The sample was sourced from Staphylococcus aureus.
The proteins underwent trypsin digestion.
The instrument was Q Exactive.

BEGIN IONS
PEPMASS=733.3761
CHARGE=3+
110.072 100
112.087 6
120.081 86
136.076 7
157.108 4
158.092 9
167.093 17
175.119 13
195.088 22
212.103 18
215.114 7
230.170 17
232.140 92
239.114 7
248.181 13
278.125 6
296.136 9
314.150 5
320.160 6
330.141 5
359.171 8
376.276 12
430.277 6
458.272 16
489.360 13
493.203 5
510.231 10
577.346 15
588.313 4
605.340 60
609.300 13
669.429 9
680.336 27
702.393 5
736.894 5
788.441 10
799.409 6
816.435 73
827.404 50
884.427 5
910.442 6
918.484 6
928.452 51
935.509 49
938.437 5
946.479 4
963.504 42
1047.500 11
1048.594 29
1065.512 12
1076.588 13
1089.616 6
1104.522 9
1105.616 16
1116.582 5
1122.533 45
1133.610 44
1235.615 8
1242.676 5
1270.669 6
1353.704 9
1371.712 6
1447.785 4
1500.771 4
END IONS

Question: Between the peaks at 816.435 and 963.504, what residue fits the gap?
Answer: The match is phenylalanine (F): gap 147.069, residue mass 147.068.

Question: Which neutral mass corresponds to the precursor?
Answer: 2197.106 Da [(m/z − 1.00728) × 3].

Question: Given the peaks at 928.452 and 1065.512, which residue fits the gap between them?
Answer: Here the gap is 137.060, a match for histidine (H) with its residue mass of 137.059.

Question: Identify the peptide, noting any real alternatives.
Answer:
  RSTIFPNFIGHTFAVYDGR - near certain

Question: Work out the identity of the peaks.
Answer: 175.119 y1 | 232.140 y2 | 510.231 y4 | 609.300 y5 | 680.336 y6 | 827.404 y7 | 928.452 y8 | 1065.512 y9 | 1122.533 y10 | 1235.615 y11 | 458.272 b4 | 605.340 b5 | 702.393 b6 | 816.435 b7 | 963.504 b8 | 1076.588 b9 | 1133.610 b10 | 1270.669 b11 | 1371.712 b12 | 157.108 y1-H2O | 158.092 y1-NH3 | 215.114 y2-NH3 | 330.141 y3-NH3 | 493.203 y4-NH3 | 910.442 y8-H2O | 1047.500 y9-H2O | 1104.522 y10-H2O | 588.313 b5-NH3 | 799.409 b7-NH3 | 946.479 b8-NH3 | 1116.582 b10-NH3 | 1353.704 b12-H2O | 1500.771 b13-H2O | 430.277 a4 | 577.346 a5 | 788.441 a7 | 935.509 a8 | 1048.594 a9 | 1105.616 a10 | 1242.676 a11 | 167.093 GH-CO internal | 195.088 GH internal | 212.103 PN internal | 239.114 HT internal | 278.125 GHT-H2O internal | 296.136 GHT internal | 320.160 TFA internal | 359.171 FPN internal | 110.072 immonium H | 112.087 immonium R-NH3 | 120.081 immonium F | 136.076 immonium Y

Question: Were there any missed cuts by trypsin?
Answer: 1; cleavage was missed after R1.

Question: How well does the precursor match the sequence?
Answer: The theoretical m/z is 733.3762, which gives an error of -0.2 ppm.

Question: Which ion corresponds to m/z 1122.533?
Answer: m/z: 1122.533 | Ion: y10 | Description: the last 10 residues (GHTFAVYDGR), charge 1+

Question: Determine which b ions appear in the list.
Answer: b4, b5, b6, b7, b8, b9, b10, b11 and b12.